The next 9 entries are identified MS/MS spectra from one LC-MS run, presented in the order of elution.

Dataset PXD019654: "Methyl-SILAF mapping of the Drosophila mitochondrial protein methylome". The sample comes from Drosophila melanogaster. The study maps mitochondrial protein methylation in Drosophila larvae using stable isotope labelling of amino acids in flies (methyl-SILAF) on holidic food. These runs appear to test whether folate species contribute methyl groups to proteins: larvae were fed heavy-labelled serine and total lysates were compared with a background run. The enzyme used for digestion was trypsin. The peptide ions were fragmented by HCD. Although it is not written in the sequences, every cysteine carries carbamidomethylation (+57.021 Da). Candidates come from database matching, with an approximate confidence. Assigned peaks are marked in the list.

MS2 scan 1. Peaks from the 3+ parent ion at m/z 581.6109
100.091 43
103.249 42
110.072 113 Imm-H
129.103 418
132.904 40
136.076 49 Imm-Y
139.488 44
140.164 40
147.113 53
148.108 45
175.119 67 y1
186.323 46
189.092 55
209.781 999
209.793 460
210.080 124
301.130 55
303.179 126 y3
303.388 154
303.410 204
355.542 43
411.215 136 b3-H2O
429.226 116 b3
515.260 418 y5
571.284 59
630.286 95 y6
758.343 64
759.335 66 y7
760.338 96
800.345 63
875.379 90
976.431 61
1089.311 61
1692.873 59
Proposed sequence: KYHPDTNKEDPDAGR (confidence 0.90)
Modifications: none
Molecular formula: C73H111N23O27
Order not fixed by the main ion series: K1-H3, P4-K8, P11-D12, A13-G14

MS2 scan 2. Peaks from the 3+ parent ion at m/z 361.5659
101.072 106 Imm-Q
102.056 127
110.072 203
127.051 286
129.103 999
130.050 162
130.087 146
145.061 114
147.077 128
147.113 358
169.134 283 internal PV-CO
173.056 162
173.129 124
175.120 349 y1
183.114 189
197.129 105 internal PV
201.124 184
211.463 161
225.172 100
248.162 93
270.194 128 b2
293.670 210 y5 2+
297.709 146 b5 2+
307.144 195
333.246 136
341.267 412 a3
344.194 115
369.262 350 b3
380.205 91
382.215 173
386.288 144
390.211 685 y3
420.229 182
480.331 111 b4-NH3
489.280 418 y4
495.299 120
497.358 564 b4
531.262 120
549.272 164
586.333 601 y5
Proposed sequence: RLVKPVSQR (confidence 0.99)
Modifications: none
Molecular formula: C47H87N17O12
Order not fixed by the main ion series: R1-L2, S7-Q8

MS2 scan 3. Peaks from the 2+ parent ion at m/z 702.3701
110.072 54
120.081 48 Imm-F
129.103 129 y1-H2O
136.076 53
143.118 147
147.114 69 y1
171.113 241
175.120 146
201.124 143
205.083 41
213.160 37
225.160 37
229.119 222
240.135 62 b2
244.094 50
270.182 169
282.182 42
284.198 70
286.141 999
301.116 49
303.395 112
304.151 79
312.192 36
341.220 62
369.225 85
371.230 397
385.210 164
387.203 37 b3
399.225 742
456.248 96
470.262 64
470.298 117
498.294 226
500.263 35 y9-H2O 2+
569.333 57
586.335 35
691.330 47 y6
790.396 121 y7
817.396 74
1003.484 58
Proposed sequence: (pyro)-QKFNIVESEAQK (confidence 0.90)
Modifications: cyclisation to pyroglutamate on the N-terminus
Molecular formula: C62H98N16O21
Order not fixed by the main ion series: Q1-K2, N4-I5, E7-Q11

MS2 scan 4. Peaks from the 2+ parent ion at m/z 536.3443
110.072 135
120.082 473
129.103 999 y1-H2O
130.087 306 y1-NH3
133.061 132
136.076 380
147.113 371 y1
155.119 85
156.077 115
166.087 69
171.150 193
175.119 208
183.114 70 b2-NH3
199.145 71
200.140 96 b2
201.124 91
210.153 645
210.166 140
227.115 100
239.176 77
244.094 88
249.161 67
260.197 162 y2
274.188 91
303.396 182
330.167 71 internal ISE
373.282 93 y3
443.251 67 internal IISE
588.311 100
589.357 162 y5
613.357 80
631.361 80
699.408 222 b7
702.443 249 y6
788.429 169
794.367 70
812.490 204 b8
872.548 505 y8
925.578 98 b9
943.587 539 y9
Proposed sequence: KAGIISELLK (confidence 0.99)
Modifications: none
Molecular formula: C49H90N12O14
Order not fixed by the main ion series: G3-I4, S6-E7

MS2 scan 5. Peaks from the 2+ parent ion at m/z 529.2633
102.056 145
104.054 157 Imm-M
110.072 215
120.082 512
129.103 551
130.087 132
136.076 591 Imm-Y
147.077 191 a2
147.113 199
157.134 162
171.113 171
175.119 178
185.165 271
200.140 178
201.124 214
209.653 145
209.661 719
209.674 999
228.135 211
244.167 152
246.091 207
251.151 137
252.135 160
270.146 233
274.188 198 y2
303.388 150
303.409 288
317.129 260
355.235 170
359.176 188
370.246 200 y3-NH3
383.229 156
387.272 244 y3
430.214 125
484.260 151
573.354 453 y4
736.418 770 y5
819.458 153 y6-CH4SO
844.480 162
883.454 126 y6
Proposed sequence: SSM(ox)YWLRV (confidence 0.99)
Modifications: oxidation on M3
Molecular formula: C48H72N12O13S
Order not fixed by the main ion series: R7-V8

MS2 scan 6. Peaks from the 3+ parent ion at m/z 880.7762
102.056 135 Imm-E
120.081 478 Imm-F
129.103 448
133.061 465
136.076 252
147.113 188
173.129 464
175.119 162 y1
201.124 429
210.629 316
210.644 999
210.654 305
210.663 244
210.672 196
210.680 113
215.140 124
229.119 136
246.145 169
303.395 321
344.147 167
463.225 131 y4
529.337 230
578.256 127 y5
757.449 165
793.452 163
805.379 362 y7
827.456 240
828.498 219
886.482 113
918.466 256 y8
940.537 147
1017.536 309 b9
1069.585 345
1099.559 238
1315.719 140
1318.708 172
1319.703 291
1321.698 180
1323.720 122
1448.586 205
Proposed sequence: KVLENTQGFFSDQEVLNLDSSNR (confidence 0.90)
Modifications: none
Molecular formula: C113H178N32O41
Order not fixed by the main ion series: K1-F9, F10-V15, N17-L18, S20-N22

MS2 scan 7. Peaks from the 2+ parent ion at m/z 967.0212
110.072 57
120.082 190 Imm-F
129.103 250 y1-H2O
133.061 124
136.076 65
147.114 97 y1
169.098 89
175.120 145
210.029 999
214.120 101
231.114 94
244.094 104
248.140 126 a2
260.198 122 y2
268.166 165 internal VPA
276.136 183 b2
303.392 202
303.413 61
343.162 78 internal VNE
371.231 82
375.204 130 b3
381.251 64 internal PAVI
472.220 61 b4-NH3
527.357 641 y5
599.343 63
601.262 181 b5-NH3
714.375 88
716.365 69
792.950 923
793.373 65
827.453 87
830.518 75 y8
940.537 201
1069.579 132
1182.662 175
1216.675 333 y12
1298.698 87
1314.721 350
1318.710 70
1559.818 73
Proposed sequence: QFVNEVGTNNFGVPAVIK (confidence 0.90)
Modifications: none
Molecular formula: C88H137N23O26
Order not fixed by the main ion series: Q1-F2, N4-V6, G7-N10, F11-V13, P14-V16

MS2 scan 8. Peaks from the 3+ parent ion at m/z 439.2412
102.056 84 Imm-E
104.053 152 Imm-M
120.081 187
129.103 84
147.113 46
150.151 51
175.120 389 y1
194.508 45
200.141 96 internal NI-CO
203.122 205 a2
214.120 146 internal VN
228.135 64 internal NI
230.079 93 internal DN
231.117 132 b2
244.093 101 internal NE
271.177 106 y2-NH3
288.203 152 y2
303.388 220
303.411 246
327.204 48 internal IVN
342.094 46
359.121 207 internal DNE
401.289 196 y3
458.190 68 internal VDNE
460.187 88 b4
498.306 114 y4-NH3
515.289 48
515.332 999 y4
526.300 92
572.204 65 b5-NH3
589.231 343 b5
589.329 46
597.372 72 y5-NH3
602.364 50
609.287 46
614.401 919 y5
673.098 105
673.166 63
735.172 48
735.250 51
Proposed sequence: MVDNEIVNILR (confidence 0.99)
Modifications: none
Molecular formula: C56H98N16O18S
Order not fixed by the main ion series: M1-V2, D3-N4

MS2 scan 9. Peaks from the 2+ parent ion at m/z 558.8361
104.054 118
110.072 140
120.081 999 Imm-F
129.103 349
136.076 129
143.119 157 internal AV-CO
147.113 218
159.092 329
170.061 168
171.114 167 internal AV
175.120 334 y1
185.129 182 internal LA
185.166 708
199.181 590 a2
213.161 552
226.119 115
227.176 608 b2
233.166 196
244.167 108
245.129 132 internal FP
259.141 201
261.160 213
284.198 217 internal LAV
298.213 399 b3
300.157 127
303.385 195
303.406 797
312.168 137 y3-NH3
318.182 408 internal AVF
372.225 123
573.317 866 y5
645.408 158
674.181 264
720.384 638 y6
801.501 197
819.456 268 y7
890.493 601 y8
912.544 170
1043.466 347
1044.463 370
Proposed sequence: ILAVFPFPGR (confidence 0.99)
Modifications: none
Molecular formula: C56H85N13O11
Order not fixed by the main ion series: P6-G9